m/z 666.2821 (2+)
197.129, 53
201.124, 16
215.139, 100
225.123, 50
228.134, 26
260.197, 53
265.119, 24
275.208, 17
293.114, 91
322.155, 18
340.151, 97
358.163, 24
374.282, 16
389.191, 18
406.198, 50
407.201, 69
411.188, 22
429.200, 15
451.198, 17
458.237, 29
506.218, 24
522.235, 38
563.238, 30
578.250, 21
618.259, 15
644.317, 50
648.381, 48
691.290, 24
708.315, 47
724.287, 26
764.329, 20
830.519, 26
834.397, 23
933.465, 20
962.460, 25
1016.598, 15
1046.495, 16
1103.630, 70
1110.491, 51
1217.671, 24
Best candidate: unknown

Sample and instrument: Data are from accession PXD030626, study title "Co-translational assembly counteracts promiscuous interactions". Sample from Saccharomyces cerevisiae. Sample conditions: material: affinity pull-down eluate. The protease used was trypsin. The peptides were measured on Orbitrap Fusion Lumos. Fragment m/z values are singly charged equivalents where a charge could be assigned, and as recorded otherwise.